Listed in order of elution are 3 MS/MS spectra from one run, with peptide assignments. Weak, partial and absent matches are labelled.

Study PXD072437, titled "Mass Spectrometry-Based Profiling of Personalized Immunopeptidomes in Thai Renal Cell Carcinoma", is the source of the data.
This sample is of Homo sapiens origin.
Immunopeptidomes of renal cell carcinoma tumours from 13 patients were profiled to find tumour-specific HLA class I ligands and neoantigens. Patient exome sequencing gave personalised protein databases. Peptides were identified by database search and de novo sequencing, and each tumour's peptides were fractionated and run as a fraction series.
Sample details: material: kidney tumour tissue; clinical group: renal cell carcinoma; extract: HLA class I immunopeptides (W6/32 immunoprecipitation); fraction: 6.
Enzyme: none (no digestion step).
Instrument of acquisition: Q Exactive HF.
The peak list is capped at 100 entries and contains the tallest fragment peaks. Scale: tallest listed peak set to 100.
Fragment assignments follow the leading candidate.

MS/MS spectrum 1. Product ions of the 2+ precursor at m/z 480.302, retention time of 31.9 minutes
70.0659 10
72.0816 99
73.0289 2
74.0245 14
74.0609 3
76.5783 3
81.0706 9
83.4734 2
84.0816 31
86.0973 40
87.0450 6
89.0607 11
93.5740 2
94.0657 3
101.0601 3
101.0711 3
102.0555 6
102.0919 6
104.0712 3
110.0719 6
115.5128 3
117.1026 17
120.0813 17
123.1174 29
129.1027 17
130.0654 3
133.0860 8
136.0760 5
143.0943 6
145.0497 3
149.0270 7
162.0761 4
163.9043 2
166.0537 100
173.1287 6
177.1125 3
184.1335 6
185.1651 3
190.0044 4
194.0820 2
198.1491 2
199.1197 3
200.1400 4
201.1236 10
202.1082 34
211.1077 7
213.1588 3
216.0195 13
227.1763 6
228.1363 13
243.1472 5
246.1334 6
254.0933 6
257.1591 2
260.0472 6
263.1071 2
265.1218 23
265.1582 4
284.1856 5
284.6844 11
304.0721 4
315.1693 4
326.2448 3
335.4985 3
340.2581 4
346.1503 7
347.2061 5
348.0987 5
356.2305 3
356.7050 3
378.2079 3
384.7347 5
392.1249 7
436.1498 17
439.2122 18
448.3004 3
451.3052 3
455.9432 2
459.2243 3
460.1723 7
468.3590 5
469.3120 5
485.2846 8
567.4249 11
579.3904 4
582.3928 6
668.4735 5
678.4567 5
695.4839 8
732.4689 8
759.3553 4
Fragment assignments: 166.0537 is y(1); 265.1218 is y(2); 378.2079 is y(3); 732.4689 is y(6); 228.1363 is b(2); 356.2305 is b(3); 469.3120 is b(4); 582.3928 is b(5); 695.4839 is b(6); 102.0555 is y(1)-CH4SO; 201.1236 is y(2)-CH4SO; 668.4735 is y(6)-CH4SO; 211.1077 is b(2)-NH3; 451.3052 is b(4)-H2O; 678.4567 is b(6)-NH3; 200.1400 is a(2); 448.3004 is precursor-CH4SO^2+; 326.2448 is internal LLV; 340.2581 is internal LLL; 468.3590 is internal KLLL; 72.0816 is imm V; 84.0816 is imm K-NH3; 86.0973 is imm L/I; 101.0711 is imm Q
Peptide: VQKLLLVM[Oxidation] [very likely]

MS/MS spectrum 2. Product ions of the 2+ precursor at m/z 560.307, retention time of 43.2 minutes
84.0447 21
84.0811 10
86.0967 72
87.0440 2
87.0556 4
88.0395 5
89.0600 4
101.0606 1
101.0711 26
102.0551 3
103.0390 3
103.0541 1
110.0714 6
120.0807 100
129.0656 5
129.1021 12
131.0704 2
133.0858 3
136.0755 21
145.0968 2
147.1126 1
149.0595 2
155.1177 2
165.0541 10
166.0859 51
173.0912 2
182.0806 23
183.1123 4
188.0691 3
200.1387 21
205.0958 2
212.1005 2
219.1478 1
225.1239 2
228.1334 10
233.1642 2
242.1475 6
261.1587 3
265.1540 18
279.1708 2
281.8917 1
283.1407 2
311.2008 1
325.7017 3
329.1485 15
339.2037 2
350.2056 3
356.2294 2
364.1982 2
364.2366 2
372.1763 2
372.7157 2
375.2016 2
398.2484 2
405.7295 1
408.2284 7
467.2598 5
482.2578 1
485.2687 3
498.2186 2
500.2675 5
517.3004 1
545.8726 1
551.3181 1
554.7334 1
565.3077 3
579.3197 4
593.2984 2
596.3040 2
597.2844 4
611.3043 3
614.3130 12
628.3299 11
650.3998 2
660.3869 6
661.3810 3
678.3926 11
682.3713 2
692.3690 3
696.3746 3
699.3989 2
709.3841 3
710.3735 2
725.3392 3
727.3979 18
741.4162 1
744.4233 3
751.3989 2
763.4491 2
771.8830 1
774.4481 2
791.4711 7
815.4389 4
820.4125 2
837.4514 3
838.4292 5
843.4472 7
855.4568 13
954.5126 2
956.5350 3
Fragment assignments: 166.0859 is y(1); 265.1540 is y(2); 228.1334 is b(2); 356.2294 is b(3); 485.2687 is b(4); 614.3130 is b(5); 727.3979 is b(6); 364.1982 is b(6)^2+; 855.4568 is b(7); 954.5126 is b(8); 375.2016 is y(3)-H2O; 339.2037 is b(3)-NH3; 467.2598 is b(4)-H2O; 596.3040 is b(5)-H2O; 597.2844 is b(5)-NH3; 709.3841 is b(6)-H2O; 710.3735 is b(6)-NH3; 837.4514 is b(7)-H2O; 838.4292 is b(7)-NH3; 87.0556 is a(1); 200.1387 is a(2); 699.3989 is a(6); 242.1475 is internal LQ; 372.1763 is internal EEL; 500.2675 is internal LKEE; 84.0447 is imm E-H2O; 84.0811 is imm K-NH3; 86.0967 is imm L/I; 101.0711 is imm Q; 102.0551 is imm E; 120.0807 is imm F
Peptide: NLKEELQVF [near certain]

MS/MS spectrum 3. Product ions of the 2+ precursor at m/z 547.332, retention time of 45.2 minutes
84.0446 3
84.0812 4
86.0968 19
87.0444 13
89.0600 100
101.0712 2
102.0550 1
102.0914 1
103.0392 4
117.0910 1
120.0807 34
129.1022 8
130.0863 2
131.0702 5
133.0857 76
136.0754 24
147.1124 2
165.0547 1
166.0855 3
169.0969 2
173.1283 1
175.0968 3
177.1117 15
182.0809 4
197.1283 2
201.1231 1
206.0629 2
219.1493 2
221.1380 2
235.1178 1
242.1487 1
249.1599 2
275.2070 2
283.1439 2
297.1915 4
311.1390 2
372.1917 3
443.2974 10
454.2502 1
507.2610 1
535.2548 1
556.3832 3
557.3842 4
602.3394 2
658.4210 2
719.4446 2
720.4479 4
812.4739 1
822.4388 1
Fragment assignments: no assignments
Peptide: unidentified